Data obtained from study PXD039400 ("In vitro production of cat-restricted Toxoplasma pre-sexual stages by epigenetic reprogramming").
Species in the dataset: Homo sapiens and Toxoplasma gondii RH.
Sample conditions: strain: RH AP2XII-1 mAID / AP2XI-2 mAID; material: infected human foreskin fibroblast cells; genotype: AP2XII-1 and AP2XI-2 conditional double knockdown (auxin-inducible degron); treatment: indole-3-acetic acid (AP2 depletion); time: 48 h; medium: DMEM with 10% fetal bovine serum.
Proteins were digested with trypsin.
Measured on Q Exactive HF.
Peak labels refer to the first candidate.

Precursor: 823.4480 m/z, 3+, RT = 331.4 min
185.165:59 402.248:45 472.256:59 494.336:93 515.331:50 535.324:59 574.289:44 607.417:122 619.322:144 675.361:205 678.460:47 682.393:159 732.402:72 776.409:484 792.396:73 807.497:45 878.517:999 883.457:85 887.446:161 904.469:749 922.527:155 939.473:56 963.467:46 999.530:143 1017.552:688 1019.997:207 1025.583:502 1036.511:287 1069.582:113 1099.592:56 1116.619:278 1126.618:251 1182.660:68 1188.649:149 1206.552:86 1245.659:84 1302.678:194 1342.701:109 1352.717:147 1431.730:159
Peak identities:
402.248  y3
494.336  b5
515.331  y4
607.417  b6
675.361  y5
678.460  b7
776.409  y6
807.497  b8
887.446  y7-17
904.469  y7
922.527  b9
999.530  y8-18
1017.552  y8
1069.582  b10
1099.592  y9-17
1116.619  y9
1126.618  b11
1245.659  y10
1342.701  y11
1352.717  b13
Sequences that fit:
- APLVLIAEDFGPEVLQTC[Carbamidomethyl]IINR (prob. 0.99)
Chemical formula: C111H182N28O33S
Calculated monoisotopic mass: 2467.3145 Da
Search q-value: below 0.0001
Protein's organism: Toxoplasma gondii
Order not shown by the fragments: A1-L5, I20-R22
Probably mixed in: TLTHSERLVENYFPVFQFLK/3 at m/z 823.44, with y4 535.324, y5 682.393, y7 878.517, y8 1025.583, y9 1188.649, y11 1431.730